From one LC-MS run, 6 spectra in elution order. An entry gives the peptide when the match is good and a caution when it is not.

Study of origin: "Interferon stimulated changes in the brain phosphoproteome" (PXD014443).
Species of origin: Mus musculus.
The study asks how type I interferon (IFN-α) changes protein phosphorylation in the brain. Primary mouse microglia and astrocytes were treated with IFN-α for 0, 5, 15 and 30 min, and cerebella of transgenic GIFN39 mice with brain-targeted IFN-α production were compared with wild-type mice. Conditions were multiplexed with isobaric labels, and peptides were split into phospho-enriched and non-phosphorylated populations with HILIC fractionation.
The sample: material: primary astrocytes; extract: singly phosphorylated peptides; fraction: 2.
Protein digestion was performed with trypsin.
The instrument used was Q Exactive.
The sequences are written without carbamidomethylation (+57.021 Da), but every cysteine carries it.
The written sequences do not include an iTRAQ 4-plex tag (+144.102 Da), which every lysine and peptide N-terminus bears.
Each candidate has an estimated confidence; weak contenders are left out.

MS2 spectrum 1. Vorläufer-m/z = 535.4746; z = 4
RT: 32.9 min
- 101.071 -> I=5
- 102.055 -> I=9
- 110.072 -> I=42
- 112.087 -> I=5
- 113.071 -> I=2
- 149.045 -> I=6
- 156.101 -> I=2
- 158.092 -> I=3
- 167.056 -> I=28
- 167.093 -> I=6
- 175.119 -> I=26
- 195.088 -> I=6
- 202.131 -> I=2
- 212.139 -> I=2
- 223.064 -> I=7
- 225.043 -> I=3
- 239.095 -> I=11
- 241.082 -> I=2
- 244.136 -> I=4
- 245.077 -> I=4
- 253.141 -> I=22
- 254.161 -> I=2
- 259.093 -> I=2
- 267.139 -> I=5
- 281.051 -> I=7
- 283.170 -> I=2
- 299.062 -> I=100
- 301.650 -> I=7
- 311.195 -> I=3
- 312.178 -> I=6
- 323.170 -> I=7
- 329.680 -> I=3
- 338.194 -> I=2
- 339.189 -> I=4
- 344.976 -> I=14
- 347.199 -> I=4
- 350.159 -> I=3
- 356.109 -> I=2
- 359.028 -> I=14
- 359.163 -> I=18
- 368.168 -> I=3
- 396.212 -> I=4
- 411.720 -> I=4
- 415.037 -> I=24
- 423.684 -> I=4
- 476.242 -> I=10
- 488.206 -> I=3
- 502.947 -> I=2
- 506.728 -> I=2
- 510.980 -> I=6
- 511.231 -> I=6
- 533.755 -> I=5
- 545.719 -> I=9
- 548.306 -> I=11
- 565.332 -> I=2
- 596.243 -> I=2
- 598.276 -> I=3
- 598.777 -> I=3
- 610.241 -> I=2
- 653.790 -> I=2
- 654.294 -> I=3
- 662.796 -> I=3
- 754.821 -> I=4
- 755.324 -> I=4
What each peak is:
175.119: y1
312.178: y2
565.332: y4
283.170: y4²⁺
347.199: y5²⁺
411.720: y6²⁺
476.242: y7²⁺
533.755: y8²⁺
598.276: y9²⁺
662.796: y10²⁺
202.131: b1
339.189: b2
396.212: b3
267.139: b4²⁺
158.092: y1-NH3
548.306: y4-NH3
653.790: y10-H2O²⁺
754.821: y12-H3PO4²⁺
301.650: b5-H3PO4²⁺
359.163: b6-H3PO4²⁺
423.684: b7-H3PO4²⁺
488.206: b8-H3PO4²⁺
545.719: b9-H3PO4²⁺
610.241: b10-H3PO4²⁺
311.195: a2
510.980: precursor-H3PO4⁴⁺
101.071: imm Q
102.055: imm E
110.072: imm H
112.087: imm R-NH3
511.231: precursor-H3PO4⁴⁺ 13C
598.777: y9²⁺ 13C
654.294: y10-H2O²⁺ 13C
755.324: y12-H3PO4²⁺ 13C
Best hit: GHGHS[+79.9663]DEEDEEQPRHR (confidence 0.99)
Theoretical neutral mass: 2137.8685 Da
Cleavages seen: 13 of 15
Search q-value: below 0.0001

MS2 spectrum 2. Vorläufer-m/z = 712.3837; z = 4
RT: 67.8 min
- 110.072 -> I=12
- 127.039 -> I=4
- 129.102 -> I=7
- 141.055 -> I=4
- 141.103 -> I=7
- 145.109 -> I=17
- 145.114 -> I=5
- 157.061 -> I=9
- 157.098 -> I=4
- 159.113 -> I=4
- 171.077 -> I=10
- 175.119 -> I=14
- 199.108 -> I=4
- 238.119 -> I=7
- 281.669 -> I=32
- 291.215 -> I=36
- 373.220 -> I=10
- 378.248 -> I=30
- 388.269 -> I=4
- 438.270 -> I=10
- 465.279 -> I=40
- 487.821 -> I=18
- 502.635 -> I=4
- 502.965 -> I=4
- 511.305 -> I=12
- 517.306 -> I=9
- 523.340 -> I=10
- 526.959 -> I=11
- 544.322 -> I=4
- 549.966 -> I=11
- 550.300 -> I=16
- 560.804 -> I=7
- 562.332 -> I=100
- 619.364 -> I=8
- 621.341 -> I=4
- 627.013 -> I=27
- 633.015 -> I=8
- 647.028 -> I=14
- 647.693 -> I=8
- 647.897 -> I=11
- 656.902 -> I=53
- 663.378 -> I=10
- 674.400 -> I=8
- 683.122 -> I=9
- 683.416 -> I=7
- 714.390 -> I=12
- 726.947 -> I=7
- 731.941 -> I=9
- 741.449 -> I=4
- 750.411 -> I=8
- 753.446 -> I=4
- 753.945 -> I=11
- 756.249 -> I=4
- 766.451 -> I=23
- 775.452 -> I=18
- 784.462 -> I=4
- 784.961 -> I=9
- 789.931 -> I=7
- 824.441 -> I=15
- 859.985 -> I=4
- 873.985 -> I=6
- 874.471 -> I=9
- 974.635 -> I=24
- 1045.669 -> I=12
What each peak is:
291.215: y1
378.248: y2
465.279: y3
562.332: y4
281.669: y4²⁺
663.378: y5
750.411: y6
974.635: b5
487.821: b5²⁺
1045.669: b6
523.340: b6²⁺
789.931: b11²⁺
526.959: b11³⁺
544.322: y4-H2O
656.902: b9-H3PO4²⁺
784.462: b12-H3PO4²⁺
824.441: b12-H2O²⁺
873.985: b13-H2O²⁺
874.471: b13-NH3²⁺
199.108: internal PT
145.109: whole tag
Best hit: GLKKDAPTS[+79.9663]PASVASSSSTPSSK (confidence 0.85); else GLKKDAPT[+79.9663]SPASVASSSSTPSSK (confidence 0.10)
Theoretical neutral mass: 2845.4921 Da
Cleavages seen: 9 of 22

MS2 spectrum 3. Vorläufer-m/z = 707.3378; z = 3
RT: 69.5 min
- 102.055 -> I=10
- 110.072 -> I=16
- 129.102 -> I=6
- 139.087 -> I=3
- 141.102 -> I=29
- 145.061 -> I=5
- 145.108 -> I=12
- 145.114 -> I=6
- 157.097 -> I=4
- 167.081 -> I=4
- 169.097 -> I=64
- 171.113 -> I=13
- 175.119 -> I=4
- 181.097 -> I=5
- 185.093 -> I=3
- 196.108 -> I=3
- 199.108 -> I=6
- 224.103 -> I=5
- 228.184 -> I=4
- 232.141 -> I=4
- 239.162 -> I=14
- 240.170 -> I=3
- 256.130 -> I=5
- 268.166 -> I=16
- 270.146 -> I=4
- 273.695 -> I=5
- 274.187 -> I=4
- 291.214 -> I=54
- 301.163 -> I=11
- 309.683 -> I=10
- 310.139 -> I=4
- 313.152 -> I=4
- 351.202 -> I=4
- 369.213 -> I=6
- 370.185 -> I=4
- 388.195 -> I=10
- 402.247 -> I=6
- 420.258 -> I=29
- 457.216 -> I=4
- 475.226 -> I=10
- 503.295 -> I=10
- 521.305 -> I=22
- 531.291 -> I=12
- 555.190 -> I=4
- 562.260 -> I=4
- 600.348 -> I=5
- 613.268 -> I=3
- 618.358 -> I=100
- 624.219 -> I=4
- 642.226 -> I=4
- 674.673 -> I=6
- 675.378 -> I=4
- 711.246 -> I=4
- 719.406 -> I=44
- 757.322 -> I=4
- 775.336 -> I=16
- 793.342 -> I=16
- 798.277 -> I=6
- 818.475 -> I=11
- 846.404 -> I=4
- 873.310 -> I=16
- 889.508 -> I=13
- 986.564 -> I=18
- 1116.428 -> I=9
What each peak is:
291.214: y1
420.258: y2
521.305: y3
618.358: y4
309.683: y4²⁺
719.406: y5
818.475: y6
889.508: y7
986.564: y8
232.141: b1
274.187: y1-NH3
402.247: y2-H2O
503.295: y3-H2O
600.348: y4-H2O
351.202: y5-H2O²⁺
301.163: b2-H3PO4
388.195: b3-H3PO4
475.226: b4-H3PO4
555.190: b4-H2O
562.260: b5-H3PO4
642.226: b5-H2O
793.342: b8-H3PO4
873.310: b8-H2O
1116.428: b11-H2O
674.673: precursor-H3PO4³⁺
129.102: internal GV-CO
141.102: internal PA-CO
145.061: internal SG
157.097: internal GV
167.081: internal SP-H2O
169.097: internal PA
171.113: internal AV
181.097: internal TP-H2O
185.093: internal SP
199.108: internal TP
256.130: internal SPA
268.166: internal PAV
313.152: internal GSPA
369.213: internal PAVT
102.055: imm E
145.108: whole tag
Best hit: SS[+79.9663]SSSSSGVGSPAVTPTEK (confidence 0.70); else SSS[+79.9663]SSSSGVGSPAVTPTEK (confidence 0.20)

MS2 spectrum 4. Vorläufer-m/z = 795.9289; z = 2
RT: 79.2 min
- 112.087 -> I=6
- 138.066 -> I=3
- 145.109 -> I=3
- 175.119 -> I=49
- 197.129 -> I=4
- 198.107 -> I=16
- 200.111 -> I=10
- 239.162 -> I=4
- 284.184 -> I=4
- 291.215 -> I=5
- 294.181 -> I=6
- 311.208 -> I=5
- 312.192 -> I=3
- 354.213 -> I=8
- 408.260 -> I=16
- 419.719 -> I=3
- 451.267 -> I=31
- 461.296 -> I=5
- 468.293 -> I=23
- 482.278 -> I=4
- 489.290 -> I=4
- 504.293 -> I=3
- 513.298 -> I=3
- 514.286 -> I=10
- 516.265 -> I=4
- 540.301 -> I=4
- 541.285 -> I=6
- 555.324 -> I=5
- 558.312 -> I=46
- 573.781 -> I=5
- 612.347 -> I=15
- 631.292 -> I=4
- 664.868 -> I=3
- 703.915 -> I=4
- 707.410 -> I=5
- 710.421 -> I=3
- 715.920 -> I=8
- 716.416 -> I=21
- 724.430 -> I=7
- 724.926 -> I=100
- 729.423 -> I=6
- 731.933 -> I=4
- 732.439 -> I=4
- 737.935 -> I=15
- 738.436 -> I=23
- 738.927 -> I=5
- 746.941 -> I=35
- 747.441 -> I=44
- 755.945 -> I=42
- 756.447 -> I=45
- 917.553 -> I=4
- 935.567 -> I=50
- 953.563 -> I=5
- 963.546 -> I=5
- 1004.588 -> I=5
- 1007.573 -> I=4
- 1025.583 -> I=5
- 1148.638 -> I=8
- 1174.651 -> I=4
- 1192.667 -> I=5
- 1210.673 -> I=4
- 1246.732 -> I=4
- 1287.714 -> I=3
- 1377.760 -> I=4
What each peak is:
175.119: y1
468.293: y4
555.324: y5
612.347: y6
935.567: y9
489.290: b3
354.213: y3-NH3
451.267: y4-NH3
917.553: y9-H2O
1004.588: y10-H3PO4
1192.667: y12-H3PO4
558.312: b4-H3PO4
1025.583: b9-H3PO4
513.298: b9-H3PO4²⁺
461.296: a3
746.941: precursor-H3PO4²⁺
294.181: internal PPV
112.087: imm R-NH3
145.109: whole tag
747.441: precursor-H3PO4²⁺ 13C
Best hit: RSTS[+79.9663]PIIGSPPVR (confidence 0.99)
Theoretical neutral mass: 1589.8412 Da
Cleavages seen: 6 of 12

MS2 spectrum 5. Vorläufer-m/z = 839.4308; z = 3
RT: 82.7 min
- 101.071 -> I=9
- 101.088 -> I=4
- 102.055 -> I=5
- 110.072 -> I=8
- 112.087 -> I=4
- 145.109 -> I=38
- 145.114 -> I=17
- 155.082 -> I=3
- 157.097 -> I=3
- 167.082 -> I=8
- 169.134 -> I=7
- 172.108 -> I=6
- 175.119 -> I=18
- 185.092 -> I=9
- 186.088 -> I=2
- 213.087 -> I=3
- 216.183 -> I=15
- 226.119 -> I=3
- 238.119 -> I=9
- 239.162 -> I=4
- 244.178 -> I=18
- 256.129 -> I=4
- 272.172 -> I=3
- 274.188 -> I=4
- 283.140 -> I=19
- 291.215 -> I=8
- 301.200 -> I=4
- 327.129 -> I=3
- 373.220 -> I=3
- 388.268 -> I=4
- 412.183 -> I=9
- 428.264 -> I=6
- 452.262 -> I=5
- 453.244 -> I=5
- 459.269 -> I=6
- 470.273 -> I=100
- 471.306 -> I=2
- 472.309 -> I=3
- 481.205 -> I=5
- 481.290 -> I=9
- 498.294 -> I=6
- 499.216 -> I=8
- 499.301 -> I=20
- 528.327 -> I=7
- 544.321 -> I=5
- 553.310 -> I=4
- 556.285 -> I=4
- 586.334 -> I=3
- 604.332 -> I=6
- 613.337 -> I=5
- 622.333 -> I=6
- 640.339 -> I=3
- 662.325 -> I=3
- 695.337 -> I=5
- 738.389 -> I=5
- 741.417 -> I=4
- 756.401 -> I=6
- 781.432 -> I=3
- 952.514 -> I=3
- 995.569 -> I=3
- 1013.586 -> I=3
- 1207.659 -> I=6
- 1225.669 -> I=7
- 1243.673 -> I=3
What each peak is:
175.119: y1
373.220: y3
470.273: y4
556.285: y8²⁺
662.325: y10²⁺
244.178: b1
428.264: b3
499.301: b4
781.432: b7
452.262: y4-H2O
453.244: y4-NH3
553.310: y5-H3PO4
640.339: y6-H3PO4
1013.586: y8-H3PO4
1225.669: y10-H3PO4
613.337: y10-H3PO4²⁺
481.290: b4-H2O
216.183: a1
471.306: a4
155.082: internal PG
157.097: internal PS-CO
167.082: internal PS-H2O
185.092: internal PS
186.088: internal GQ
213.087: internal PD
226.119: internal APG
238.119: internal PSA-H2O
256.129: internal PSA
283.140: internal PGQ
412.183: internal PGQE
499.216: internal PGQES
586.334: internal PDTK
101.071: imm Q
102.055: imm E
112.087: imm R-NH3
145.109: whole tag
Best hit: VPSAPGQESPVPDTKST[+79.9663]PPTR (confidence 0.90)
Theoretical neutral mass: 2515.2563 Da
Cleavages seen: 9 of 20

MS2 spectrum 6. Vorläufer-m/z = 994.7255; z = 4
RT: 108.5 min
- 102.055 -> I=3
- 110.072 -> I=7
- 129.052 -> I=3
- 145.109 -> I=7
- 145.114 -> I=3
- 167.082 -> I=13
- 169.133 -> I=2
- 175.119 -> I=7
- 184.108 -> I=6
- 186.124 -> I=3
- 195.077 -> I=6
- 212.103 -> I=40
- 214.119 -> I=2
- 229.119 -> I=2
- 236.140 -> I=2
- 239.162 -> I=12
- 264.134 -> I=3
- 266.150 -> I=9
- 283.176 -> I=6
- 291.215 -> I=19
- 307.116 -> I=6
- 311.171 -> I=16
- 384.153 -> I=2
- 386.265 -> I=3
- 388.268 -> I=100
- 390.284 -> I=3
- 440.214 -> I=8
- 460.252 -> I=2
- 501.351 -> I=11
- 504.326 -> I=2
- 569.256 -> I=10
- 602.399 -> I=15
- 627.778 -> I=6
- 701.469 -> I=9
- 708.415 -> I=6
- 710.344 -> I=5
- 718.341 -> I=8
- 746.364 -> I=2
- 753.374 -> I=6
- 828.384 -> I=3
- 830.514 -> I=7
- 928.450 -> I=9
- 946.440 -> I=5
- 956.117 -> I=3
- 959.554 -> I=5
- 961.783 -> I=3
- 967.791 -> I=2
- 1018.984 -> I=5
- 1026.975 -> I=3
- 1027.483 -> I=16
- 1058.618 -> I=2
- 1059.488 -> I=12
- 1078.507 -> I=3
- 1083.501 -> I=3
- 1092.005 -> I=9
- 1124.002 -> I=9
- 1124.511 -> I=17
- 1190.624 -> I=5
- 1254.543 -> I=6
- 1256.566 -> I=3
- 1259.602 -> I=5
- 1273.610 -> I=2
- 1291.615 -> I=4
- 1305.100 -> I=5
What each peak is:
291.215: y1
388.268: y2
501.351: y3
602.399: y4
701.469: y5
830.514: y6
959.554: y7
1058.618: y8
753.374: b5
1254.543: b9
627.778: b9²⁺
928.450: b13²⁺
1059.488: b15²⁺
1124.002: b16²⁺
186.124: y2-NH3²⁺
1305.100: b20-H3PO4²⁺
184.108: internal PN-CO
212.103: internal PN
214.119: internal NV
229.119: internal DL
311.171: internal VPN
440.214: internal PNVE
569.256: internal PNVEE
102.055: imm E
110.072: imm H
145.109: whole tag
1124.511: b16²⁺ 13C
Best hit: GHREEEQEDLTKDM[+15.9949]DEPS[+79.9663]PVPNVEEVTLPK (confidence 0.90)
Theoretical neutral mass: 3974.8822 Da
Cleavages seen: 13 of 29
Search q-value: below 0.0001